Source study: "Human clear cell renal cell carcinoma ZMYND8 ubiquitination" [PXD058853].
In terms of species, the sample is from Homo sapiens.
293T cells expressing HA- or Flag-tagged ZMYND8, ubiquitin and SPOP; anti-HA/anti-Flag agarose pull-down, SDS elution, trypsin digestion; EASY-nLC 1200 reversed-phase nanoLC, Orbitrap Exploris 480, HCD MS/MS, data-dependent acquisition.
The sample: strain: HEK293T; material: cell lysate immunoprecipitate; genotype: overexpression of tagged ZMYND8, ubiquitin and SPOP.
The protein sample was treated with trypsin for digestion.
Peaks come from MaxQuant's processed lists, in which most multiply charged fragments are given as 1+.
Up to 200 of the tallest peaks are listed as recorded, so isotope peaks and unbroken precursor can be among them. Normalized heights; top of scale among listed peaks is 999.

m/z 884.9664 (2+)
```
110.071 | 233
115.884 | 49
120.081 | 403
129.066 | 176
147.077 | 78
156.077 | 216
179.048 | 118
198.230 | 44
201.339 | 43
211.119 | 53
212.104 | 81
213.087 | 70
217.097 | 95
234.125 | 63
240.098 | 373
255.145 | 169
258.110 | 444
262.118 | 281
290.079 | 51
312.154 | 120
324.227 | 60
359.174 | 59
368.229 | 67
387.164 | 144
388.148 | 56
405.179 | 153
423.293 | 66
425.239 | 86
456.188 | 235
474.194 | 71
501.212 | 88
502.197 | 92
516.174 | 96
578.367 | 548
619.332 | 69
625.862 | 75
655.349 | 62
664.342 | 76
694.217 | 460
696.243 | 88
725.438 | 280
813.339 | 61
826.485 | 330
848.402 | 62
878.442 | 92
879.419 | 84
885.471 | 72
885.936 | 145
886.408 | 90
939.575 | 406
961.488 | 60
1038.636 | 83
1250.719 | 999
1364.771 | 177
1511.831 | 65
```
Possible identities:
1) EQFNPDVITFPIIVH (prob. 0.99)
Mods: none | Theoretical neutral mass: 1767.9196 Da | Error: -0.7 ppm | Share of listed intensity explained: 71% | Backbone bonds with an ion: 11 of 14 | Protein match: Ribonuclease 3 (DROSHA, Q9NRR4) | Protein positions: 760-774 | Species: Homo sapiens | Measured neutral mass: 1767.918 Da | Order not shown by the fragments: E1-Q2, P5-D6, P11-I12
Peak assignments:
- 110.07: Imm-H
- 120.08: Imm-F
- 156.08: y1
- 212.10: internal NP
- 213.09: internal PD
- 234.13: internal FN-CO
- 240.10: b2-H2O
- 255.15: y2
- 258.11: b2
- 262.12: internal FN
- 312.15: internal PDV
- 324.23: internal PII
- 359.17: internal FNP
- 368.23: y3
- 387.16: b3-H2O
- 388.15: b3-NH3
- 405.18: b3
- 425.24: internal PDVI
- 501.21: b4-H2O
- 502.20: b4-NH3
- 578.37: y5
- 625.86: y11^2+
- 725.44: y6
- 813.34: b7-NH3
- 826.49: y7
- 939.58: y8
- 1038.64: y9
- 1250.72: y11
- 1364.77: y12
- 1511.83: y13